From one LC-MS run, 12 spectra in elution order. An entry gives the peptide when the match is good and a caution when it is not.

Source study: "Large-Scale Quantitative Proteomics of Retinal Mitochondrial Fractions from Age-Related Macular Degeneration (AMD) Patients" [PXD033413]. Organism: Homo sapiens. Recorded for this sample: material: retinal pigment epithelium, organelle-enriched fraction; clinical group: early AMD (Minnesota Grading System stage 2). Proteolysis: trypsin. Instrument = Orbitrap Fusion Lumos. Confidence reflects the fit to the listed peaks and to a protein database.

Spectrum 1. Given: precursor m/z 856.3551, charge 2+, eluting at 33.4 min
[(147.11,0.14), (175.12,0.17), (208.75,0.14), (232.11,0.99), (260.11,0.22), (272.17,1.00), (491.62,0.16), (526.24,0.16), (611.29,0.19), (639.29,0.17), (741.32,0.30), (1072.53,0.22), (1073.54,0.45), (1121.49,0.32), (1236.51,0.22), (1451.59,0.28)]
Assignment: C(cam)VNTDGAFHC(cam)EC(cam)LK at M+1 [0.90]
Ions assigned: y1 147.11, a2 232.11, b2 260.11, y9 1121.49, y10 1236.51, y12 1451.59

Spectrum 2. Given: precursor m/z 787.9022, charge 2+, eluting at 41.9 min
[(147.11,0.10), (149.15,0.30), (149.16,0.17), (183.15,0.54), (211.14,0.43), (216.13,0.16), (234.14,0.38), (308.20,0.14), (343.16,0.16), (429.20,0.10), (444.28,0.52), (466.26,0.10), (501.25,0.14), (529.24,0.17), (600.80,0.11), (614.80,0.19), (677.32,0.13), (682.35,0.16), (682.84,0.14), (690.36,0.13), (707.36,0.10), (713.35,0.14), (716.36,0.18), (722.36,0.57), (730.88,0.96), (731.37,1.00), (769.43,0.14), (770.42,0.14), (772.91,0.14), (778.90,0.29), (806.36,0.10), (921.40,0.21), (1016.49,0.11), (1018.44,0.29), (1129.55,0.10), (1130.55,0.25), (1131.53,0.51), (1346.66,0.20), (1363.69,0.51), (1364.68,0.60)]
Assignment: IPPLQADKEDPISK, carrying an aluminium ion in place of three protons (+23.958 Da) at an undetermined site [0.90]
Ions assigned: y1 147.11, a2 183.15, b2 211.14, y2-H2O 216.13, y2 234.14, b3 308.20, y4 444.28, b11^2 614.80, y12^2 682.84, y13-H2O^2 722.36, y13^2 731.37, p-H2O^2 778.90, b9 1016.49, b10 1131.53, y12-H2O 1346.66, y12 1364.68

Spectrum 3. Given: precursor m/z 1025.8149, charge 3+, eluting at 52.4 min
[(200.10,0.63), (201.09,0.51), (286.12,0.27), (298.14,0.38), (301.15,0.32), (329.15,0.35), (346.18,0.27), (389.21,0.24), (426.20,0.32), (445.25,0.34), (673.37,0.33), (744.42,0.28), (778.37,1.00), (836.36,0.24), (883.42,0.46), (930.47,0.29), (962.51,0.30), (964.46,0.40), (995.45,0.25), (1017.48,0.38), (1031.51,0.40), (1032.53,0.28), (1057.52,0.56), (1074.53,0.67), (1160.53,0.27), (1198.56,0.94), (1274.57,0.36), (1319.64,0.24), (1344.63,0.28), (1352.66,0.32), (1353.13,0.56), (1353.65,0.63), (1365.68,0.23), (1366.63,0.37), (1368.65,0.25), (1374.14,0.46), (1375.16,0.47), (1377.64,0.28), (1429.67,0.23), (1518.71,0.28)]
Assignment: GAAEPEAQLSNHLAEEGPAEGSGEAAR(cit)VNGR [0.40]
Ions assigned: b3 200.10, internal-AEP 298.14, a4 301.15, b4 329.15, y3 346.18, b5 426.20, y4 445.25, y6 673.37, y7 744.42, y9 930.47, y11-NH3 1057.52, y11 1074.53, y14-H2O 1353.65, y27^2 1374.14, y28-H2O^2 1429.67, b15 1518.71

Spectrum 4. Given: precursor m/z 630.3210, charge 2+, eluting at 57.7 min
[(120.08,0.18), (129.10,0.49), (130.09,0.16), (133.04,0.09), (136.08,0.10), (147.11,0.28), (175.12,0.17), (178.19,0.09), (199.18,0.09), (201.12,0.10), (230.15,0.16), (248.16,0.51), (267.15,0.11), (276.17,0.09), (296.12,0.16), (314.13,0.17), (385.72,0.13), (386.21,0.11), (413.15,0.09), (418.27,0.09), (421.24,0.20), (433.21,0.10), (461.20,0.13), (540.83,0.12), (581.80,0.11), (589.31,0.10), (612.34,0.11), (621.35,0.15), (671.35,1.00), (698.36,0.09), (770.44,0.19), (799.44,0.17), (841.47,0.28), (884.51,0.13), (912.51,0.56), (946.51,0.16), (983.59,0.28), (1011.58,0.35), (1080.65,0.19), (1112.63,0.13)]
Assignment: PSEFKPTSPNR [0.99]
Ions assigned: immonium F 120.08, y1 175.12, b3-H2O 296.12, b3 314.13, y3 386.21, b4 461.20, y10^2 581.80, y6 671.35, y7 799.44, y8 946.51

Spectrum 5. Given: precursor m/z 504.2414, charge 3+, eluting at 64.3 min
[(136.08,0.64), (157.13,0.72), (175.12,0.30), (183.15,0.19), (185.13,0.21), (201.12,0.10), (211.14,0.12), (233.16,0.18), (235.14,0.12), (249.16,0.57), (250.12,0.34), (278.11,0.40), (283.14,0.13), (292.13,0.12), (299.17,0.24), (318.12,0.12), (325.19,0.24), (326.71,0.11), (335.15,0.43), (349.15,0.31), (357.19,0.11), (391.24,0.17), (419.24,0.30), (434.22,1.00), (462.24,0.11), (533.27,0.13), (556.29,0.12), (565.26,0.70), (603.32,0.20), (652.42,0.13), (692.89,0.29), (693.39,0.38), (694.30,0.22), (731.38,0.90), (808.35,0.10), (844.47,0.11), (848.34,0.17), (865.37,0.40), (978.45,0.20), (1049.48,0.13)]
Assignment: AINYALGNEMVC(cam)R [0.99]
Ions assigned: immonium Y 136.08, a2 157.13, y1 175.12, b2 185.13, internal-NY-CO 250.12, internal-NY 278.11, b3 299.17, y2-NH3 318.12, y2 335.15, internal-NYA 349.15, y3 434.22, b4 462.24, b5 533.27, y4 565.26, y5 694.30, y6 808.35, y7-NH3 848.34, y7 865.37, y8 978.45, y9 1049.48

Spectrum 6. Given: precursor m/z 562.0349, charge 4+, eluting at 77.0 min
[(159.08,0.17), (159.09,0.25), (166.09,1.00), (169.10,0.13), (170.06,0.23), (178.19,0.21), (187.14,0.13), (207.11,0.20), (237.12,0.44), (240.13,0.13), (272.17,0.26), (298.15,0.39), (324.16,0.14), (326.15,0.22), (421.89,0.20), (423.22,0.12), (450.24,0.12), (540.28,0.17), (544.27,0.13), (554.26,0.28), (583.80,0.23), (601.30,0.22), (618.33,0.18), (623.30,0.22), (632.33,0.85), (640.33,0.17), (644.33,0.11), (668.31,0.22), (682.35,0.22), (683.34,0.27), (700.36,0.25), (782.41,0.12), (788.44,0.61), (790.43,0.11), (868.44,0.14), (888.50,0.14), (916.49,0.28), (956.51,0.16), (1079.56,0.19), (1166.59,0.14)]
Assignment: WKPPMIDNPSYQGIW(diox)KPR [0.90]
Ions assigned: immonium W 159.09, y2 272.17, b2-NH3 298.15, internal-PPM 326.15, y10^3 421.89, y7-NH3^2 450.24, y8^2 540.28, internal-PPMID 554.26, y9^2 583.80, y4-NH3 601.30, y4 618.33, b5-NH3 623.30, y10^2 632.33, b5 640.33, y6 788.44, b7 868.44, y7 916.49, y8 1079.56

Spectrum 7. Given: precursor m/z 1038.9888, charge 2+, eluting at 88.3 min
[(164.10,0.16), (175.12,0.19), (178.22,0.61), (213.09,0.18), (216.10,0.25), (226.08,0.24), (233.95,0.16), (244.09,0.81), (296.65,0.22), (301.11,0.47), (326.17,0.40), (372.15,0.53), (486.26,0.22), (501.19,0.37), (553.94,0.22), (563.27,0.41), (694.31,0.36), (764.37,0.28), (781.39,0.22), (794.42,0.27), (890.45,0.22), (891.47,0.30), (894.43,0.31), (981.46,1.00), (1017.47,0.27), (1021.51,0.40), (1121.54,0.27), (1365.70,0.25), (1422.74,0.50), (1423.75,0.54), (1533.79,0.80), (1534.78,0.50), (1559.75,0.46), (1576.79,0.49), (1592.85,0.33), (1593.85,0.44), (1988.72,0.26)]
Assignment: NEGAEPDLIRSSLMSEEAK at M+1 [0.85]
Ions assigned: a2 216.10, b2-H2O 226.08, b2 244.09, b3 301.11, internal-PDL 326.17, b4 372.15, b5 501.19, y5 563.27, y6 694.31, y8 894.43, y9 981.46

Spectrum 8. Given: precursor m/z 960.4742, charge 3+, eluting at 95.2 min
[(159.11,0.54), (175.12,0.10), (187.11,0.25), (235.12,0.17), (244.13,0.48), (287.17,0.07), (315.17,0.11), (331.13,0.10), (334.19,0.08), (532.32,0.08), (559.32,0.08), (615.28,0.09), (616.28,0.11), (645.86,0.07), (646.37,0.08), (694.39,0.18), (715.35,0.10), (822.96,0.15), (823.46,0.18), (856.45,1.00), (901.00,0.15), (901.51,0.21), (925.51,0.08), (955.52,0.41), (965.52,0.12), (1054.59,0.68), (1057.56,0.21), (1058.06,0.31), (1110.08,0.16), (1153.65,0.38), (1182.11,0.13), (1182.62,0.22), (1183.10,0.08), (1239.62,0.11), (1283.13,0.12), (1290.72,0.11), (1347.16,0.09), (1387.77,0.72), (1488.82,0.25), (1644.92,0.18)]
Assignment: SVGASDGSSW(ox)EGVGVTPHVVVPAEEALAR [0.70]
Ions assigned: a2 159.11, y1 175.12, b2 187.11, internal-PH 235.12, b3 244.13, a4 287.17, b4 315.17, internal-GASD 331.13, internal-PHV 334.19, internal-PHVVV 532.32, y5 559.32, y12^2 645.86, y12^2 M+1 646.37, y13^2 694.39, y16^2 822.96, y16^2 M+1 823.46, y8 856.45, y18^2 901.00, y18^2 M+1 901.51, y9 955.52, y19^2 965.52, y10 1054.59, y20-H2O^2 1057.56, y20-NH3^2 1058.06, y21^2 1110.08, y11 1153.65, y23^2 1182.11, y23^2 M+1 1182.62, y24^2 1239.62, y25^2 1283.13, y12 1290.72, y27^2 1347.16, y13 1387.77, y14 1488.82, y16 1644.92

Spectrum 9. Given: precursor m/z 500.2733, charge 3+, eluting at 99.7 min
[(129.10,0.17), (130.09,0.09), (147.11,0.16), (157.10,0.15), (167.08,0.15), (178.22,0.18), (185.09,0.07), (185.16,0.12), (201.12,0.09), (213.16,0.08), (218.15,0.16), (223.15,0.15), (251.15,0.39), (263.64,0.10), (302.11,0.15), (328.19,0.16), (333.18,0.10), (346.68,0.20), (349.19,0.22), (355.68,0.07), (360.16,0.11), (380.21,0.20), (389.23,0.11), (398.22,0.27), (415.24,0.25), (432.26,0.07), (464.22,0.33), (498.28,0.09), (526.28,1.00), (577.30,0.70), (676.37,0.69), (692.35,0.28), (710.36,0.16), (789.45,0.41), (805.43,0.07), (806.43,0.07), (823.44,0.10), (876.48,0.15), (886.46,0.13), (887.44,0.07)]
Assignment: HLFQPSLVLDMAK [0.99]
Ions assigned: y1-H2O 129.10, y1-NH3 130.09, y1 147.11, internal-PS-CO 157.10, internal-PS-H2O 167.08, internal-PS 185.09, internal-LV-CO 185.16, y2-NH3 201.12, internal-LV 213.16, y2 218.15, a2 223.15, b2 251.15, b4^2 263.64, internal-VLD 328.19, b6-H2O^2 346.68, y3 349.19, b6^2 355.68, internal-LDM 360.16, b3-H2O 380.21, b3 398.22, y4 464.22, a4 498.28, b4 526.28, y5 577.30, y6 676.37, b6-H2O 692.35, b6 710.36, y7 789.45, b7-H2O 805.43, b7-NH3 806.43, b7 823.44, y8 876.48

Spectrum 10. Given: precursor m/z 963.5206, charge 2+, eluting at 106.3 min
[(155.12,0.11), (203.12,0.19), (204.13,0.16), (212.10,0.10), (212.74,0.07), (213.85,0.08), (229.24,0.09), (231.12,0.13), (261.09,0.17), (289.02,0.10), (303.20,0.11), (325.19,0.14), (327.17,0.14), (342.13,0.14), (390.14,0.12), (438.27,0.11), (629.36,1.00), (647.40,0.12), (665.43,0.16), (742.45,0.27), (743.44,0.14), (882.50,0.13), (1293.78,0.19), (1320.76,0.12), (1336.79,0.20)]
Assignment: VMEETPN(deam)ILRIPTQVGK [0.65]
Ions assigned: a2 203.12, y2 204.13, b2 231.12, internal-ME 261.09, y3 303.20, internal-PTQ 327.17, y6 629.36, y7 742.45, y12 1336.79

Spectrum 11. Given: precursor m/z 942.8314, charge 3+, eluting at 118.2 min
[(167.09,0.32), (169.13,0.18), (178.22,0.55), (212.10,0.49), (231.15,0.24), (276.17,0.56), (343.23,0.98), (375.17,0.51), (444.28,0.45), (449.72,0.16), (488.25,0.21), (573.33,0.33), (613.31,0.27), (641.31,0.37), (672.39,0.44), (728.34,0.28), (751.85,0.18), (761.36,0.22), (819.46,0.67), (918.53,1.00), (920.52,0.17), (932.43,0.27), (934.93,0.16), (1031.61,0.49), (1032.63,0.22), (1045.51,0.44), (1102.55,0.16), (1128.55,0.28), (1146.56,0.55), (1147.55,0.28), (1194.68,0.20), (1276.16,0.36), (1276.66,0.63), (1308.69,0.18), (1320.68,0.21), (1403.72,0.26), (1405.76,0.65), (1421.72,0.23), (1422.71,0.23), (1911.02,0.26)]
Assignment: FKPSYVH(cam)SFGLTPNYIVFVETPVK [0.65]
Ions assigned: internal-PN 212.10, b2 276.17, y3 343.23, internal-PNY 375.17, y4 444.28, internal-PNYI 488.25, y5 573.33, y6 672.39, internal-PSYVH(cam)S 728.34, y7 819.46, y8 918.53, y9 1031.61, y10 1194.68, y22^2 1276.16, y22^2 M+1 1276.66, b11 1320.68, b12-H2O 1403.72, y12 1405.76, b12 1421.72, y17 1911.02

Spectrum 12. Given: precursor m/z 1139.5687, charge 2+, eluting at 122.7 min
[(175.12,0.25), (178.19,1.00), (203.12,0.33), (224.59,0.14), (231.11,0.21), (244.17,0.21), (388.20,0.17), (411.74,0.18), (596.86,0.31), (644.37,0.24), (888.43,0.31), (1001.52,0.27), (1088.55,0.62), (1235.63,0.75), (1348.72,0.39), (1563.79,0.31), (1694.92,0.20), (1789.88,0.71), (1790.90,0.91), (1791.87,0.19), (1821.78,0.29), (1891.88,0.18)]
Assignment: VMRTPESQ(deam)LFSIEDIQEVR [0.70]; VMRTPESQLFSIEDIQEVR at M+1 [0.20]
A deamidated peptide is hard to tell from a heavier isotope of the unmodified one.
Ions assigned, taking the likeliest candidate: y1 175.12, a2 203.12, b2 231.11, y5 644.37, y7 888.43, y8 1001.52, y9 1088.55, y10 1235.63, y11 1348.72, y15 1790.90